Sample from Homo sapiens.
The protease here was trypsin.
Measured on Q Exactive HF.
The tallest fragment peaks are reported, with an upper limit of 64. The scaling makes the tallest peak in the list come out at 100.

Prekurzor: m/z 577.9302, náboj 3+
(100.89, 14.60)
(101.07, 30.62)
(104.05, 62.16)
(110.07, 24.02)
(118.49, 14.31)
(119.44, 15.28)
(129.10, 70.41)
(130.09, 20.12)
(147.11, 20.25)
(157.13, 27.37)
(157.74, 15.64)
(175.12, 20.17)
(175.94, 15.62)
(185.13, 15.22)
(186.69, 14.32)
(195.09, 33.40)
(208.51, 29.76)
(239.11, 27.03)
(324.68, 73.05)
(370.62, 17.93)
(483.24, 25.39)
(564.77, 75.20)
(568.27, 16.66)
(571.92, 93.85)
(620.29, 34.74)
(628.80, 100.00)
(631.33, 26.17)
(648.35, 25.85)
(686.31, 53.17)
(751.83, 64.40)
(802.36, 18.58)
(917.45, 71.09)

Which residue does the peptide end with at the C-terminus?
Arginine, i.e. R.

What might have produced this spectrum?
QTMDQYSTEPGRYR
Assignment confidence: firm

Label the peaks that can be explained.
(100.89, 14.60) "unknown"
(101.07, 30.62) "a(1)"
(104.05, 62.16) "immonium M"
(110.07, 24.02) "unknown"
(118.49, 14.31) "unknown"
(119.44, 15.28) "unknown"
(129.10, 70.41) "unknown"
(130.09, 20.12) "unknown"
(147.11, 20.25) "unknown"
(157.13, 27.37) "unknown"
(157.74, 15.64) "unknown"
(175.12, 20.17) "y(1)"
(175.94, 15.62) "unknown"
(185.13, 15.22) "unknown"
(186.69, 14.32) "unknown"
(195.09, 33.40) "unknown"
(208.51, 29.76) "unknown"
(239.11, 27.03) "unknown"
(324.68, 73.05) "y(5)^2+"
(370.62, 17.93) "unknown"
(483.24, 25.39) "y(8)^2+"
(564.77, 75.20) "y(9)^2+"
(568.27, 16.66) "unknown"
(571.92, 93.85) "precursor-H2O^3+"
(620.29, 34.74) "y(10)-NH3^2+"
(628.80, 100.00) "y(10)^2+"
(631.33, 26.17) "y(5)-NH3"
(648.35, 25.85) "y(5)"
(686.31, 53.17) "y(11)^2+"
(751.83, 64.40) "y(12)^2+"
(802.36, 18.58) "y(13)^2+"
(917.45, 71.09) "unknown"

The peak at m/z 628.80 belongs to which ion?
m/z 628.80 represents y(10)^2+, namely the last 10 residues (QYSTEPGRYR), charge 2+.

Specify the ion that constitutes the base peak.
What appears at m/z 628.80 is y(10)^2+, namely the last 10 residues (QYSTEPGRYR), charge 2+.

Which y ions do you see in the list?
y1, y5, y8, y9, y10, y11, y12 and y13.

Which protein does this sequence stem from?
Amino acid transporter heavy chain SLC3A1 (SLC3A1, Q07837), residues 366 to 379.